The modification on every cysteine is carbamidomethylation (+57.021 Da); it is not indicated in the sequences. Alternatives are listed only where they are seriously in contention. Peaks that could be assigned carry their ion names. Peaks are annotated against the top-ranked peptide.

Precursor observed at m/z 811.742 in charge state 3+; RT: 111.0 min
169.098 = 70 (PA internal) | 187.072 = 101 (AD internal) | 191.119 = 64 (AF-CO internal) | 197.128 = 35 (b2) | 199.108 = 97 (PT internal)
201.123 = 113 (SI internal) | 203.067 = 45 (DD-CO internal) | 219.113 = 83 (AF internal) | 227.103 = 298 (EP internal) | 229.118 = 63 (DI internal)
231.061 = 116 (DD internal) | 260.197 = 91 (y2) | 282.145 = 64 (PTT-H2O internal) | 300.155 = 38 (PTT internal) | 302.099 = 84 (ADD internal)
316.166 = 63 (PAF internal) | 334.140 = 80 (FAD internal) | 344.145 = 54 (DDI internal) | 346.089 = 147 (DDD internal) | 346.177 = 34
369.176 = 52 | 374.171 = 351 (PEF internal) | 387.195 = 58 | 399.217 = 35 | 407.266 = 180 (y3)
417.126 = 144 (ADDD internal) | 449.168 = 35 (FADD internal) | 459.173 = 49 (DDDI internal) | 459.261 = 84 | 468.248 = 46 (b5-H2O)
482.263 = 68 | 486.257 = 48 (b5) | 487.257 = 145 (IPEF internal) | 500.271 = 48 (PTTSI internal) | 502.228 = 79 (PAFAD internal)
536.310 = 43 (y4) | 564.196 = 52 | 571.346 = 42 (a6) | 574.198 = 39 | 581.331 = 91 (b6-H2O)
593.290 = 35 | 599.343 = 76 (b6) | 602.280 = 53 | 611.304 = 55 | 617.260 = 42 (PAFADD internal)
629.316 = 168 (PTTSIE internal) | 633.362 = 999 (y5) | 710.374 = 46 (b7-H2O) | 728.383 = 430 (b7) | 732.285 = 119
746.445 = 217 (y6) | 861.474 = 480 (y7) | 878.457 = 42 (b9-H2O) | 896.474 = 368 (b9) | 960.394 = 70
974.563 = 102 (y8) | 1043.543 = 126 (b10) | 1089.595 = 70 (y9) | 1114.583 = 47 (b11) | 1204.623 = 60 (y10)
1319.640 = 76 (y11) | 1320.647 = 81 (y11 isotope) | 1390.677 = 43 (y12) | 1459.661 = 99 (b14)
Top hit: VPTTSIEPAFADDDIDIPEFLK
Conf.: high
Chemical formula: C111H169N23O38
Theoretical neutral mass: 2432.1999 Da
Matched intensity: 90%
Bonds covered: 16 of 21
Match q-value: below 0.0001
Precursor neutral mass: 2432.204 Da

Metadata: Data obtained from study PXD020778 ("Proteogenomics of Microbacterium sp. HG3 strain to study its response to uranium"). Species: Microbacterium sp. Sample details: strain: HG3. The proteins underwent trypsin digestion. Run on Q Exactive HF.